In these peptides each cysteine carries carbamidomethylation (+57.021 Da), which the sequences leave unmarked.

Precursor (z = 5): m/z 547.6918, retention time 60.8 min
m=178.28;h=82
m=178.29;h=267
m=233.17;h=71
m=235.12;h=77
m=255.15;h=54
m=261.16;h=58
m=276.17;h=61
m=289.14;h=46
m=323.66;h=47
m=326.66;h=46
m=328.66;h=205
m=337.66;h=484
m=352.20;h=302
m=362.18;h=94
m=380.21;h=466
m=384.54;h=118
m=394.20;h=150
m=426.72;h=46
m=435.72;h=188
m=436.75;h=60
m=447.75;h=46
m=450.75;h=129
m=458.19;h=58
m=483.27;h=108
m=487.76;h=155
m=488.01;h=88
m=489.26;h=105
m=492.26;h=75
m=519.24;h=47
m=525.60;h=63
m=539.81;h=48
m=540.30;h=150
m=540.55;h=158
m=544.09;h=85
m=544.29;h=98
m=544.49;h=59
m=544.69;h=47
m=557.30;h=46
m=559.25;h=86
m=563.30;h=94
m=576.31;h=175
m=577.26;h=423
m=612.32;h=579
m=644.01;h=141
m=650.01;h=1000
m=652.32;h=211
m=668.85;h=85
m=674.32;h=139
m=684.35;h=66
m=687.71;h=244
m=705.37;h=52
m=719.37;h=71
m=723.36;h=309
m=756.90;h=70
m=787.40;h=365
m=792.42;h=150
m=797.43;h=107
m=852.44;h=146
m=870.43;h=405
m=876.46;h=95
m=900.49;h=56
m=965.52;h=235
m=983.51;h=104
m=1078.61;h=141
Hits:
#1 FKDEGPILFIHTGGAPALFAYHPHV | 0.99
Calculated monoisotopic mass: 2733.4067 Da
Error: +5.8 ppm
Explained intensity: 73%
Backbone bonds with an ion: 18 of 24
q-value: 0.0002
Species: Escherichia coli
Precursor neutral mass: 2733.423 Da
Peak annotations: 650.01 is y18+++; 612.32 is y17+++; 337.66 is b6++; 577.26 is b5; 870.43 is y7; 787.40 is b7; 723.36 is y6; 352.20 is y3; 687.71 is y19+++; 652.32 is y5; 328.66 is b6-H2O++; 435.72 is y7++; 576.31 is y10++; 394.20 is b7++; 792.42 is b15++; 674.32 is b6; 450.75 is b8++; 384.54 is y10+++; 489.26 is y4; 983.51 is y8; 544.29 is p-NH3^5; 876.46 is b17++; 563.30 is y16+++; 362.18 is y6++; 559.25 is b5-H2O; 668.85 is y13++; 544.09 is p-H2O^5; 235.12 is internal-HP; 492.26 is y8++; 233.17 is internal-LF-CO; 719.37 is y14++; 756.90 is b14++; 525.60 is y15+++; 276.17 is b2; 544.49 is p-NH3^5 iso1; 261.16 is internal-LF; 900.49 is b8; 255.15 is y2; 544.69 is p-NH3^5 iso2; 519.24 is internal-FAYH; 289.14 is b5++; 326.66 is y5++

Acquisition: The analysed material came from Escherichia coli. Proteins were subjected to digestion with trypsin. Mass spectrometer Orbitrap Fusion Lumos, fragmentation HCD.